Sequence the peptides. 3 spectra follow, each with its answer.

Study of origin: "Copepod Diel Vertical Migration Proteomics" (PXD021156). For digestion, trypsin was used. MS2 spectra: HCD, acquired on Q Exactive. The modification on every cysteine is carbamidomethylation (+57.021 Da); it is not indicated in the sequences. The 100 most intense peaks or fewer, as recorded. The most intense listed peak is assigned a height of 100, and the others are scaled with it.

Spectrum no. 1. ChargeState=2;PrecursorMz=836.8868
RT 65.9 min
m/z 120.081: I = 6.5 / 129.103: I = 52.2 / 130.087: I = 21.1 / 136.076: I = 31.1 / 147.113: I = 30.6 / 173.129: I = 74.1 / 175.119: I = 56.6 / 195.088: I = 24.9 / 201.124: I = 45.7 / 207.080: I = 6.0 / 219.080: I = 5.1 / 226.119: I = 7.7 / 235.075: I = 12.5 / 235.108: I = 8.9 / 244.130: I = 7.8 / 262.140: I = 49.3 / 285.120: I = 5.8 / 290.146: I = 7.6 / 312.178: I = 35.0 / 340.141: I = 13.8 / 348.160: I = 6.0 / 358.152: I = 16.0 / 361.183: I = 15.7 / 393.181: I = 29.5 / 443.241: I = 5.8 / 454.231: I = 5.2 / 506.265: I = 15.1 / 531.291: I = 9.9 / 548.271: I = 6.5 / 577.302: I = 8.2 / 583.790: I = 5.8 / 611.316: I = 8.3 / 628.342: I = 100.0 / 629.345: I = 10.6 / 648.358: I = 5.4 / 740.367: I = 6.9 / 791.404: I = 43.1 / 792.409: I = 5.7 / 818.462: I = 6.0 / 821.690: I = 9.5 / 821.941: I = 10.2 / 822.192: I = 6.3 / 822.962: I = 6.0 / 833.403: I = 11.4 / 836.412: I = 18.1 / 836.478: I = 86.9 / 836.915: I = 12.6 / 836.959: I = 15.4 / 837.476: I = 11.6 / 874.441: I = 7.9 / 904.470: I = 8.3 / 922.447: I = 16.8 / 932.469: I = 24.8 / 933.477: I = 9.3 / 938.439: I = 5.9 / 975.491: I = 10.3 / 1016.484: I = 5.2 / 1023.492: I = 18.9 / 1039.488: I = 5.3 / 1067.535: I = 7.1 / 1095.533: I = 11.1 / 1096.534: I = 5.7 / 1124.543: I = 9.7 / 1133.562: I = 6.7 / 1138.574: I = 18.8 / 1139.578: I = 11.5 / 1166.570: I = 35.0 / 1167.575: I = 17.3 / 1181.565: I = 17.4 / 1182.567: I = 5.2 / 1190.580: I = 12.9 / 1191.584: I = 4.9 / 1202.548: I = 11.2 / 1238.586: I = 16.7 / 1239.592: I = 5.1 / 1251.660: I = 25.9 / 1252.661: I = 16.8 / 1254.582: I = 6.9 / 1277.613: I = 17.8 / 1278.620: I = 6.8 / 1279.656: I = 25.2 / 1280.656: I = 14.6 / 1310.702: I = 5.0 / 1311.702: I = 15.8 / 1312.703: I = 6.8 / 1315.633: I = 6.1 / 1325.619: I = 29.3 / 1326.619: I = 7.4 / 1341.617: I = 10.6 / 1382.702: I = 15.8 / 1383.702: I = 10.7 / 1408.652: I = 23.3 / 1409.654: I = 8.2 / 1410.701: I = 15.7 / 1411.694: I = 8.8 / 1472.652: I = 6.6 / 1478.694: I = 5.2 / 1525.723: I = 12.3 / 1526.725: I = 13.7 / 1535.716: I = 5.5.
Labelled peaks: 175.119 is y1 +R; 312.178 is y2 +H; 740.367 is y6; 1016.484 is y8 +FE; 1202.548 is y10 +GE; 1315.633 is y11 +I; 1478.694 is y12 +Y; 1535.716 is y13 +G; 195.088 is b2 +HG; 358.152 is b3 +Y; 340.141 is b3-H2O; 120.081 is imm. F; 136.076 is imm. Y
ID: HGYIGEFEVVDDHR (good)
PTMs: none
Matched intensity: 14%
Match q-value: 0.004
Order taken from the database: G5-E6, F7-E8, V9-D12

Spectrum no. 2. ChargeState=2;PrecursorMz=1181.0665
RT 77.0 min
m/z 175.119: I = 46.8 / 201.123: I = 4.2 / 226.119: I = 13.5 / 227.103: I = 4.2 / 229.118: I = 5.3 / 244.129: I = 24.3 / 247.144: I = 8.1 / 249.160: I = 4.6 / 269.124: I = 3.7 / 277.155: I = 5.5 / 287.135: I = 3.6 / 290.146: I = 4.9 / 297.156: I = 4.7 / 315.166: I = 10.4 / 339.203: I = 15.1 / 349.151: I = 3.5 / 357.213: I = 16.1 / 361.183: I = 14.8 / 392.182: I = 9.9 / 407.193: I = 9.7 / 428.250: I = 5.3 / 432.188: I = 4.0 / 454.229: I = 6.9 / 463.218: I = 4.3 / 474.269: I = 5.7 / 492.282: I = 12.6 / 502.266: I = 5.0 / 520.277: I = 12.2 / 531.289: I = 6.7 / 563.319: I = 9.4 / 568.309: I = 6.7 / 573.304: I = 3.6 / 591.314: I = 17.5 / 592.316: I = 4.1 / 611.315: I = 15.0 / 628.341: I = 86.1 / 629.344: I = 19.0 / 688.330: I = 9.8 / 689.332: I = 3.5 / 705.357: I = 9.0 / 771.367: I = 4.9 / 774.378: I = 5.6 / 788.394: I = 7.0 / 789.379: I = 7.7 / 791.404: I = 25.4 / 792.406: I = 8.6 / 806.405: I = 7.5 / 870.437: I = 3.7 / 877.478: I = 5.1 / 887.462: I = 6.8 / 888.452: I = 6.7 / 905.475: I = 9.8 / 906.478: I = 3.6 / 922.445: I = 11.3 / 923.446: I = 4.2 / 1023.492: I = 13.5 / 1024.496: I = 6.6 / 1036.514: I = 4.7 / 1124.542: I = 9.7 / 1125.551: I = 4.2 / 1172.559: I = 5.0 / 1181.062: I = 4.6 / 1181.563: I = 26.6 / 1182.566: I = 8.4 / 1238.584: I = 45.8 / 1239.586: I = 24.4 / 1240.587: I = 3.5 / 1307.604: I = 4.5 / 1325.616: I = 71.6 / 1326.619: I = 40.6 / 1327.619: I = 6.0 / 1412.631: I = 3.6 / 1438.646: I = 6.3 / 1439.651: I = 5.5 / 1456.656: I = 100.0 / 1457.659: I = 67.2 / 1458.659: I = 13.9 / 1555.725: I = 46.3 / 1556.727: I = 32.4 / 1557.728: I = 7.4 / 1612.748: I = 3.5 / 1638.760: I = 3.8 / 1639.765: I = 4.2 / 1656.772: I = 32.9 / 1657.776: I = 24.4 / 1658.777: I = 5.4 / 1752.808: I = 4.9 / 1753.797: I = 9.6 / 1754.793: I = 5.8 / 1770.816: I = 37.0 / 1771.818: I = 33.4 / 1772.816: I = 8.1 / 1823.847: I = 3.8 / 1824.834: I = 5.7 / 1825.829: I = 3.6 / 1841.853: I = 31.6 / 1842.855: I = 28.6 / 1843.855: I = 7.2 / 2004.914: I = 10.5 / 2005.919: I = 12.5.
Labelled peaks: 175.119 is y1 +R; 290.146 is y2 +D; 361.183 is y3 +A; 474.269 is y4 +I; 531.289 is y5 +G; 628.341 is y6 +P; 791.404 is y7 +Y; 922.445 is y8 +M; 1023.492 is y9 +T; 1124.542 is y10 +T; 1238.584 is y12 +GG; 1325.616 is y13 +S; 1456.656 is y14 +M; 1555.725 is y15 +V; 1656.772 is y16 +T; 1770.816 is y17 +N; 1841.853 is y18 +A; 2004.914 is y19 +Y; 244.129 is b2 +KD; 357.213 is b3 +L; 520.277 is b4 +Y; 591.314 is b5 +A; 705.357 is b6 +N; 806.405 is b7 +T; 905.475 is b8 +V; 1036.514 is b9 +M; 611.315 is y6-NH3; 774.378 is y7-NH3; 1307.604 is y13-H2O; 1438.646 is y14-H2O; 1638.760 is y16-H2O; 1752.808 is y17-H2O; 1753.797 is y17-NH3; 1823.847 is y18-H2O; 1824.834 is y18-NH3; 226.119 is b2-H2O; 227.103 is b2-NH3; 339.203 is b3-H2O; 502.266 is b4-H2O; 573.304 is b5-H2O; 688.330 is b6-NH3; 788.394 is b7-H2O; 789.379 is b7-NH3; 887.462 is b8-H2O; 888.452 is b8-NH3; 492.282 is a4; 563.319 is a5; 877.478 is a8; 1172.559 is prec-NH3++; 1181.062 is prec++; 201.123 is int(TV); 229.118 is int(DL); 249.160 is int(LY-CO); 269.124 is int(ANT-H2O); 277.155 is int(LY); 287.135 is int(ANT); 297.156 is int(NTV-H2O); 315.166 is int(NTV); 349.151 is int(YAN); 392.182 is int(DLY); 454.229 is int(PGIAD); 463.218 is int(DLYA); 592.316 is b5 iso1; 629.344 is y6 iso1; 689.332 is b6-NH3 iso1; 792.406 is y7 iso1; 906.478 is b8 iso1; 923.446 is y8 iso1; 1024.496 is y9 iso1; 1125.551 is y10 iso1; 1239.586 is y12 iso1; 1240.587 is y12 iso2; 1326.619 is y13 iso1; 1327.619 is y13 iso2; 1439.651 is y14-H2O iso1; 1457.659 is y14 iso1; 1458.659 is y14 iso2; 1556.727 is y15 iso1; 1557.728 is y15 iso2; 1639.765 is y16-H2O iso1; 1657.776 is y16 iso1; 1658.777 is y16 iso2; 1754.793 is y17-NH3 iso1; 1771.818 is y17 iso1; 1772.816 is y17 iso2; 1825.829 is y18-NH3 iso1; 1842.855 is y18 iso1; 1843.855 is y18 iso2; 2005.919 is y19 iso1
ID: KDLYANTVMSGGTTMYPGIADR (firm)
PTMs: none
Matched intensity: 94%
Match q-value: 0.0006
Order taken from the database: K1-D2

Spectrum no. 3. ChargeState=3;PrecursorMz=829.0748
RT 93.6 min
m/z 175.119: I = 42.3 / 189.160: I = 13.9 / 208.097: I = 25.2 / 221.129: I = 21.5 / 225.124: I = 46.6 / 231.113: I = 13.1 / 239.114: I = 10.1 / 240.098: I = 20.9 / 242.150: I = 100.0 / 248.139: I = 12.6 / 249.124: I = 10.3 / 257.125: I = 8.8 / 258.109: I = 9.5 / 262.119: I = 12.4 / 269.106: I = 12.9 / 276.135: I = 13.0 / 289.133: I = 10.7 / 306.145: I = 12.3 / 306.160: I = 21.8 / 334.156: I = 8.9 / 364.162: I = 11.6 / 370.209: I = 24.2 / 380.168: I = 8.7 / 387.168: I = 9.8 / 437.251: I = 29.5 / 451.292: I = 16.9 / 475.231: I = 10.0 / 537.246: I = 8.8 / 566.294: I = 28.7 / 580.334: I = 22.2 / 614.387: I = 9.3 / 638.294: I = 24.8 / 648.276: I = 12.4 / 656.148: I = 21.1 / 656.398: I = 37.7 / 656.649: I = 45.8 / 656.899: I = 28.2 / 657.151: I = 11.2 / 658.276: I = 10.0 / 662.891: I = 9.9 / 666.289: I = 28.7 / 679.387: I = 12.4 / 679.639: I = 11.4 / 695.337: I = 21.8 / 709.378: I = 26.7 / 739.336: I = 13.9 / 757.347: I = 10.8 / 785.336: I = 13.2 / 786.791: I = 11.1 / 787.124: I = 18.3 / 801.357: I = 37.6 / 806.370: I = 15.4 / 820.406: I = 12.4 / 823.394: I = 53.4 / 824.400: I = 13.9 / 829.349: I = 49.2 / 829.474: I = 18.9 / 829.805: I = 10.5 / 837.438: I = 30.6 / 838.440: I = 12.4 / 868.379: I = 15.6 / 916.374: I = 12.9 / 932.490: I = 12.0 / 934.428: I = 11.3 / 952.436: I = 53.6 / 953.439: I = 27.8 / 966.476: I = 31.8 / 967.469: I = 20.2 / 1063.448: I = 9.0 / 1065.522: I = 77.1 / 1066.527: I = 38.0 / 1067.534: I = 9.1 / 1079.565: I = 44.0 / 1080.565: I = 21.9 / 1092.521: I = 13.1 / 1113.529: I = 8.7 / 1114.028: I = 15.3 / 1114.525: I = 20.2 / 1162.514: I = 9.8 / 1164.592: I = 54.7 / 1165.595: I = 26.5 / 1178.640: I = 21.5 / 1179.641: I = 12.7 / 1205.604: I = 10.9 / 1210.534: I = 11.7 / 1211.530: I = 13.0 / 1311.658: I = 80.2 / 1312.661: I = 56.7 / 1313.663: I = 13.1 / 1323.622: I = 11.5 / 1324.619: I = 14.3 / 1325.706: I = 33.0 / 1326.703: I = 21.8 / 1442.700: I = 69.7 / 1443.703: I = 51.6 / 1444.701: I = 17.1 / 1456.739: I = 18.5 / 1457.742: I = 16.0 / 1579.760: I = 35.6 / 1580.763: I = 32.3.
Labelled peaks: 175.119 is y1 +R; 437.251 is y3 +YV; 566.294 is y4 +E; 695.337 is y5 +E; 823.394 is y6 +Q; 952.436 is y7 +E; 1065.522 is y8 +L; 1164.592 is y9 +V; 1311.658 is y10 +F; 1442.700 is y11 +M; 1579.760 is y12 +H; 242.150 is b2 +LQ; 370.209 is b3 +Q; 806.370 is y6-NH3; 934.428 is y7-H2O; 1113.529 is y17-H2O++; 1114.028 is y17-NH3++; 225.124 is b2-NH3; 240.098 is int(EQ-H2O); 248.139 is int(QF-CO); 257.125 is int(QQ); 258.109 is int(EQ); 262.119 is int(FN); 269.106 is int(HM); 276.135 is int(QF); 380.168 is int(NQH); 537.246 is int(QFFN); 824.400 is y6 iso1; 953.439 is y7 iso1; 1066.527 is y8 iso1; 1067.534 is y8 iso2; 1114.525 is y17-NH3++ iso1; 1165.595 is y9 iso1; 1312.661 is y10 iso1; 1313.663 is y10 iso2; 1443.703 is y11 iso1; 1444.701 is y11 iso2; 1580.763 is y12 iso1
ID: LQQFFNQHMFVLEQEEYVR (firm)
PTMs: none
Matched intensity: 51%
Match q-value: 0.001
Order taken from the database: L1-Q2, F4-Q7, Y17-V18